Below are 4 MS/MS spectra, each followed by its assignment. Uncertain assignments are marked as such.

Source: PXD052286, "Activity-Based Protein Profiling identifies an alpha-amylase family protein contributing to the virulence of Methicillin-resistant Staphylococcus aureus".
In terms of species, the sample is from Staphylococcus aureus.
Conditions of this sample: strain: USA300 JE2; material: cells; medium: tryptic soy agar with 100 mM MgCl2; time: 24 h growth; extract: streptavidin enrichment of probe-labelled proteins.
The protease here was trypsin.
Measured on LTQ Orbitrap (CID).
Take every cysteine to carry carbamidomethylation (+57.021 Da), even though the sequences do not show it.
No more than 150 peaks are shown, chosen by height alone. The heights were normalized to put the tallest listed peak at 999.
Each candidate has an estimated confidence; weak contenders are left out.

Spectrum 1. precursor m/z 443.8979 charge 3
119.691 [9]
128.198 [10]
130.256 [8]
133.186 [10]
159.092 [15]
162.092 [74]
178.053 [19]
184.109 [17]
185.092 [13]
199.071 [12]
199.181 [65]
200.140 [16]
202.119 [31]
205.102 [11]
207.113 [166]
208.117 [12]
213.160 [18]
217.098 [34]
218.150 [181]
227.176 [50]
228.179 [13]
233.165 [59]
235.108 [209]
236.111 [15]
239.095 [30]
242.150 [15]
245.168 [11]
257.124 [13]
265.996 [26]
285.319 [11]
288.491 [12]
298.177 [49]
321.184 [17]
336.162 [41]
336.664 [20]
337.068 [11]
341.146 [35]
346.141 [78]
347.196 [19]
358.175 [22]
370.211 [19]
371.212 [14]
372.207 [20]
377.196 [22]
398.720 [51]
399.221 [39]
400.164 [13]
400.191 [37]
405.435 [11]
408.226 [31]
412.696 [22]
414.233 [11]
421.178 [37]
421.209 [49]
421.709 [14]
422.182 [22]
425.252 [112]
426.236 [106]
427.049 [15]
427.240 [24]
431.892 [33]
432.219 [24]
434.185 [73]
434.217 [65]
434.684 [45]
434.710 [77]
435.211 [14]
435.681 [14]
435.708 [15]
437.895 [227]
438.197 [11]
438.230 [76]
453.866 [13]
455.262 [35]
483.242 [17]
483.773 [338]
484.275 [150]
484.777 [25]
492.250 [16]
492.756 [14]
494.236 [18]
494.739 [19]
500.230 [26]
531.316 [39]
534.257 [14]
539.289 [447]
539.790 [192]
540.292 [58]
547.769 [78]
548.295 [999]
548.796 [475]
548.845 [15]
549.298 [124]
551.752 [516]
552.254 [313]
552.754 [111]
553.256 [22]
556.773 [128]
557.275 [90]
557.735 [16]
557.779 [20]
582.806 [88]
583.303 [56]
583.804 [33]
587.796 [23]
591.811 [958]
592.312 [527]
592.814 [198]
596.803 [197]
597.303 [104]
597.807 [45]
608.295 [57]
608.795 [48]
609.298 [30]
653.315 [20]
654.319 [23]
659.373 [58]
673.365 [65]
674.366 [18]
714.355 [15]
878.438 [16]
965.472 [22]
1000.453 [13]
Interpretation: FSEGLHQAIEAK
Confidence in the match: 99%
Modifications: none
Formula: C59H92N16O19
Protein match: Protein translocase subunit SecA 1 (secA1, Q99VM2)
Position in protein: 335-346
Species: Staphylococcus aureus
Peaks accounted for:
218.150,y2
347.196,y3
531.316,y5
659.373,y6
398.720,y7 2+
455.262,y8 2+
483.773,y9 2+
548.295,y10 2+
591.811,y11 2+
235.108,b2
534.257,b5
336.162,b6 2+
400.191,b7 2+
492.250,b9 2+
556.773,b10 2+
200.140,y2-H2O
321.184,y6-H2O 2+
539.289,y10-H2O 2+
582.806,y11-H2O 2+
217.098,b2-H2O
346.141,b3-H2O
483.242,b9-H2O 2+
547.769,b10-H2O 2+
207.113,a2
437.895,precursor-H2O 3+
208.117,a2 M+1
236.111,b2 M+1
336.664,b6 2+ M+1
399.221,y7 2+ M+1
438.230,precursor-H2O 3+ M+1
484.275,y9 2+ M+1
484.777,y9 2+ M+2
492.756,b9 2+ M+1
539.790,y10-H2O 2+ M+1
540.292,y10-H2O 2+ M+2
548.796,y10 2+ M+1
549.298,y10 2+ M+2
557.275,b10 2+ M+1
557.779,b10 2+ M+2
583.303,y11-H2O 2+ M+1
583.804,y11-H2O 2+ M+2
592.312,y11 2+ M+1
592.814,y11 2+ M+2

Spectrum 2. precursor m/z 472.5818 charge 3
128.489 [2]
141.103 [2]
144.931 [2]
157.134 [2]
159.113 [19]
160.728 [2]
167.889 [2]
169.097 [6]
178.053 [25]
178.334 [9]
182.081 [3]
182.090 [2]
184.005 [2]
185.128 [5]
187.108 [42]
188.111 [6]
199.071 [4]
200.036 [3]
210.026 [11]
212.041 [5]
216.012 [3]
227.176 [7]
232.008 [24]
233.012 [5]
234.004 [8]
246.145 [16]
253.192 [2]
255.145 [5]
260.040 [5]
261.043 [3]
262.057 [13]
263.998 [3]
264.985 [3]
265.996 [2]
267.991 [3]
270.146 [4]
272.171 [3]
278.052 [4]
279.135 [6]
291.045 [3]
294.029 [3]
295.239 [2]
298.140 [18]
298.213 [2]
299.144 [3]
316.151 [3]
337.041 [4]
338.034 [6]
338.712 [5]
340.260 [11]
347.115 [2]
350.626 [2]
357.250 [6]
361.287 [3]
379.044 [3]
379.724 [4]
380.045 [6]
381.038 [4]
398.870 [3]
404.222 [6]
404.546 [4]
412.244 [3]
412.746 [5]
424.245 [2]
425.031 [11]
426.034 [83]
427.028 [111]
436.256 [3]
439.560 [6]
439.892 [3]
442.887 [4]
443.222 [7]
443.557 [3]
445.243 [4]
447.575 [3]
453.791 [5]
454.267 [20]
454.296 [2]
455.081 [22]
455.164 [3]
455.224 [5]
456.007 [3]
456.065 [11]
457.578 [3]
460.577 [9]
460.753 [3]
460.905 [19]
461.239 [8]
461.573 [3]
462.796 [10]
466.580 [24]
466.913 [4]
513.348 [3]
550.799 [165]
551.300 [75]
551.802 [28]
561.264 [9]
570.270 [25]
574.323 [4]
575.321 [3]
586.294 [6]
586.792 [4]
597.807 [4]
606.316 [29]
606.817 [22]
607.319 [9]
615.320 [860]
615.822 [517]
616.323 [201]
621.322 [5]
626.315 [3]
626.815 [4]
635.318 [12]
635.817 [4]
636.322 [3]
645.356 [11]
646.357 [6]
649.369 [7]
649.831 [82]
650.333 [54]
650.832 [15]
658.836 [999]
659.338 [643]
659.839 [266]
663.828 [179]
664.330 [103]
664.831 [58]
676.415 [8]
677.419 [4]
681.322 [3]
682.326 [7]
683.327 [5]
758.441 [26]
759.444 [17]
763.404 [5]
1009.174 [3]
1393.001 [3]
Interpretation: VSEYNFYRPLK
Confidence in the match: 90%
Modifications: none
Formula: C67H98N16O18
Peaks accounted for:
357.250,y3
513.348,y4
676.415,y5
338.712,y5 2+
412.244,y6 2+
550.799,y8 2+
615.320,y9 2+
658.836,y10 2+
439.560,y10 3+
187.108,b2
316.151,b3
635.318,b10 2+
460.753,y7-NH3 2+
606.316,y9-H2O 2+
649.831,y10-H2O 2+
169.097,b2-H2O
298.140,b3-H2O
626.315,b10-H2O 2+
159.113,a2
466.580,precursor-H2O 3+
188.111,b2 M+1
299.144,b3-H2O M+1
439.892,y10 3+ M+1
466.913,precursor-H2O 3+ M+1
551.300,y8 2+ M+1
551.802,y8 2+ M+2
606.817,y9-H2O 2+ M+1
607.319,y9-H2O 2+ M+2
615.822,y9 2+ M+1
616.323,y9 2+ M+2
626.815,b10-H2O 2+ M+1
635.817,b10 2+ M+1
636.322,b10 2+ M+2
650.333,y10-H2O 2+ M+1
650.832,y10-H2O 2+ M+2
659.338,y10 2+ M+1
659.839,y10 2+ M+2
677.419,y5 M+1

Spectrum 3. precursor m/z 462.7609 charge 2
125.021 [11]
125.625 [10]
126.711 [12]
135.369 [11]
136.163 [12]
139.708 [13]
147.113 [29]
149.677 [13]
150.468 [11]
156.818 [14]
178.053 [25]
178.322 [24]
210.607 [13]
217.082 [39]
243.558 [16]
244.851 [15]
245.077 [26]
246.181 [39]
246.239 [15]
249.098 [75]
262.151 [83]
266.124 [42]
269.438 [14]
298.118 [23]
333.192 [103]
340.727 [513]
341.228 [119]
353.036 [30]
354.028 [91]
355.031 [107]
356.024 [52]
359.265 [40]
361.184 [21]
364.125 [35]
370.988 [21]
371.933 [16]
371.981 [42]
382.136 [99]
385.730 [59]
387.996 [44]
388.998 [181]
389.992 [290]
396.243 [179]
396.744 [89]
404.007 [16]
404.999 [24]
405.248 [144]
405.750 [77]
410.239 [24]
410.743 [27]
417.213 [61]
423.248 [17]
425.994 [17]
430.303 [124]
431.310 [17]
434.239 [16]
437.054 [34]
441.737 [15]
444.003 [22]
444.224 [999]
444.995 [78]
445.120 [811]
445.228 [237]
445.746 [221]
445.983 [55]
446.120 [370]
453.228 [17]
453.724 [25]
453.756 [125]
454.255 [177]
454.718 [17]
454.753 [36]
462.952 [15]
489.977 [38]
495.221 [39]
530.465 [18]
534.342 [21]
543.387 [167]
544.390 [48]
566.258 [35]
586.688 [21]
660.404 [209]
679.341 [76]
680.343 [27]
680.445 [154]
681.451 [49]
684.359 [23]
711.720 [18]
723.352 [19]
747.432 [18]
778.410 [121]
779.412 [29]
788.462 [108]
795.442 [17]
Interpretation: EHDLAIVK
Confidence in the match: 70%
Competing matches: EHLDAIVK [5%]; another sequence or form [25%]
These differ by one swap of neighbours.
Peaks accounted for (best match):
147.113,y1
246.181,y2
359.265,y3
430.303,y4
543.387,y5
382.136,b3
495.221,b4
566.258,b5
679.341,b6
778.410,b7
249.098,b2-H2O
364.125,b3-H2O
453.756,precursor-H2O 2+
431.310,y4 M+1
544.390,y5 M+1
680.343,b6 M+1
779.412,b7 M+1

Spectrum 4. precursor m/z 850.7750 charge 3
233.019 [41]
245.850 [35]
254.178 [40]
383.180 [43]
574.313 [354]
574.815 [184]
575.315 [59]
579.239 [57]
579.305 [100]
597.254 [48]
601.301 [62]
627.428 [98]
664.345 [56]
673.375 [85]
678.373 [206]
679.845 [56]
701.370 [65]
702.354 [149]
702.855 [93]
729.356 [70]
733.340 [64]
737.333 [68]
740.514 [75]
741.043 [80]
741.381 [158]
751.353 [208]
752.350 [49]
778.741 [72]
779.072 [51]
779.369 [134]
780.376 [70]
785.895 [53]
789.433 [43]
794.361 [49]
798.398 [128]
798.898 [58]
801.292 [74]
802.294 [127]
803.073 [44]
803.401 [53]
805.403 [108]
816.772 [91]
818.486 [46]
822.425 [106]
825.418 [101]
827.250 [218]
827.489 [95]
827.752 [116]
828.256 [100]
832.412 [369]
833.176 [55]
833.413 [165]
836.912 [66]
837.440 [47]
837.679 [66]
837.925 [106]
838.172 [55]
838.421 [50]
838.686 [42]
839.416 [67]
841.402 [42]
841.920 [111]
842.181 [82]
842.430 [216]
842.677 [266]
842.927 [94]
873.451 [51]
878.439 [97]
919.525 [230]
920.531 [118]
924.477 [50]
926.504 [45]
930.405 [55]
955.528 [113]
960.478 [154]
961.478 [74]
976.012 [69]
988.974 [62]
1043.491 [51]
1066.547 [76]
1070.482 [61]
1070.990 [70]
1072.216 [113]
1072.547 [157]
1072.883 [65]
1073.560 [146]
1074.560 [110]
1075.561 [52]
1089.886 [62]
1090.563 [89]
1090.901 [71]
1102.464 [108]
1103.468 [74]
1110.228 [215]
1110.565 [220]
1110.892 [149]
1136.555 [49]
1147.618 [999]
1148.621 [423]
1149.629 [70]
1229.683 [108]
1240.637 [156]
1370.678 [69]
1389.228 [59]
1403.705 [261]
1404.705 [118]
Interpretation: MLNEIQILNNGYPMPSVGLGVYK
Confidence in the match: 90%
Modifications: none
Formula: C115H184N28O33S2
Peaks accounted for:
919.525,y9
1147.618,y11
574.313,y11 2+
741.381,y14 2+
798.398,y15 2+
601.301,b5
729.356,b6
955.528,b8
1240.637,b11
1403.705,b12
825.418,b7-NH3
574.815,y11 2+ M+1
575.315,y11 2+ M+2
798.898,y15 2+ M+1
920.531,y9 M+1
1148.621,y11 M+1
1149.629,y11 M+2
1404.705,b12 M+1